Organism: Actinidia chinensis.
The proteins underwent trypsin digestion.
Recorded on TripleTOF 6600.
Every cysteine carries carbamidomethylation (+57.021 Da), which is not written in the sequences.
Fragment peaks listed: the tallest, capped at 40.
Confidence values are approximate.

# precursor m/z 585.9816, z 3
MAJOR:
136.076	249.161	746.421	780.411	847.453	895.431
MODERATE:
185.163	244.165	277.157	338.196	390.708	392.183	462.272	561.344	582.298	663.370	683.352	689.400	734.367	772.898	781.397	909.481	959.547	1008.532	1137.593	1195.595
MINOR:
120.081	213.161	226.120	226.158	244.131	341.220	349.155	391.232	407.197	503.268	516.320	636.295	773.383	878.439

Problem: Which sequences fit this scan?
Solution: LVDKYDLYGQVAFPK
Probability correct: 99%
Lower-ranked matches: none

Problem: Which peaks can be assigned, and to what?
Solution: 244.165 y2, 391.232 y3, 462.272 y4, 561.344 y5, 689.400 y6, 746.421 y7, 909.481 y8, 1137.593 y10, 213.161 b2, 734.367 b6, 847.453 b7, 1195.595 b10, 683.352 b12++, 503.268 y9-NH3++, 185.163 a2, 244.131 internal DK, 249.161 internal LY-CO, 277.157 internal LY, 392.183 internal YDL, 120.081 Imm-F, 136.076 Imm-Y

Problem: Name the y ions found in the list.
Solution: y2, y3, y4, y5, y6, y7, y8 and y10.

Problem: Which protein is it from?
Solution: Sucrose-phosphate synthase (CEY00_Acc06472, A0A2R6RG28), residues 539 to 553.

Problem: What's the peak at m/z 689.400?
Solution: The peak at m/z 689.400 comes from y6, that is, the last 6 residues (QVAFPK), charge 1+.

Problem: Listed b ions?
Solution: b2, b6, b7, b10 and b12.